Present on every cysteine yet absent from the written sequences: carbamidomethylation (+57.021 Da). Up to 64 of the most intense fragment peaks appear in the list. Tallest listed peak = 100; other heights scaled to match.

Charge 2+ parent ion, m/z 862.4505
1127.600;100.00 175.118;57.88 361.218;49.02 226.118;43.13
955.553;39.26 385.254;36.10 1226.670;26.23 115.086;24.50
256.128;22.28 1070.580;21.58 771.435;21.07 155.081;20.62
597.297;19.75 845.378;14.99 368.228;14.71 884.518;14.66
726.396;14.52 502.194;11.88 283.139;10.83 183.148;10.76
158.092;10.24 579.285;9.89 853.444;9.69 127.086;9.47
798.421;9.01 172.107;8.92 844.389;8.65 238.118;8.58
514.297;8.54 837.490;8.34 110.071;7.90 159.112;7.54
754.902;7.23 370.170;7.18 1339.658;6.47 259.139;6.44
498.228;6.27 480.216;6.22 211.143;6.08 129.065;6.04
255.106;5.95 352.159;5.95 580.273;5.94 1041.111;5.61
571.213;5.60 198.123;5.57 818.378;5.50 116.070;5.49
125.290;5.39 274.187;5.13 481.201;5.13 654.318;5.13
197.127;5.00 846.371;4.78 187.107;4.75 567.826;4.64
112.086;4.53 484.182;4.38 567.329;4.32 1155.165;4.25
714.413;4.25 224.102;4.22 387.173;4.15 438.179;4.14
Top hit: GASGPQVGN(deam)ALGSLEPLR
Confidence in the match: high, 99%
Alternative assignments: none
Theoretical neutral mass: 1722.8901 Da
Cleavages seen: 14 of 17
Protein: Actin-related protein 5 (ACTR5, Q9H9F9)
Location: 74-91
Species: Homo sapiens
Neutral mass: 1722.886 Da
Residues whose order the peaks leave open: G1-A2, S13-L14, P16-L17
Fragment assignments:
1127.600;100.00(y11) 175.118;57.88(y1) 361.218;49.02(none) 226.118;43.13(PQ internal)
955.553;39.26(y9) 385.254;36.10(y3) 1226.670;26.23(y12) 115.086;24.50(none)
256.128;22.28(none) 1070.580;21.58(y10) 771.435;21.07(y7) 155.081;20.62(GP internal)
597.297;19.75(b7) 845.378;14.99(none) 368.228;14.71(y3-NH3) 884.518;14.66(y8)
726.396;14.52(y14²⁺) 502.194;11.88(none) 283.139;10.83(GPQ internal) 183.148;10.76(PL-CO internal)
158.092;10.24(y1-NH3) 579.285;9.89(b7-H2O) 853.444;9.69(precursor-H2O²⁺) 127.086;9.47(GP-CO internal)
798.421;9.01(y16²⁺) 172.107;8.92(none) 844.389;8.65(none) 238.118;8.58(none)
514.297;8.54(y4) 837.490;8.34(none) 110.071;7.90(none) 159.112;7.54(none)
754.902;7.23(y15²⁺) 370.170;7.18(b5) 1339.658;6.47(none) 259.139;6.44(none)
498.228;6.27(b6) 480.216;6.22(b6-H2O) 211.143;6.08(PL internal) 129.065;6.04(b2)
255.106;5.95(b4-H2O) 352.159;5.95(b5-H2O) 580.273;5.94(b7-NH3) 1041.111;5.61(none)
571.213;5.60(none) 198.123;5.57(PQ-CO internal) 818.378;5.50(none) 116.070;5.49(none)
125.290;5.39(none) 274.187;5.13(none) 481.201;5.13(b6-NH3) 654.318;5.13(b8)
197.127;5.00(none) 846.371;4.78(none) 187.107;4.75(none) 567.826;4.64(none)
112.086;4.53(R-NH3 immonium) 484.182;4.38(none) 567.329;4.32(none) 1155.165;4.25(none)
714.413;4.25(y6) 224.102;4.22(none) 387.173;4.15(none) 438.179;4.14(none)

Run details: The sample comes from Homo sapiens. Conditions of this sample: strain: Expi293F; material: purified recombinant PBAF complex bound to acetylated nucleosome; treatment: DSS cross-linking with ADP-BeF3. Digestion was done with trypsin. Precursors were fragmented using HCD; instrument: Q Exactive.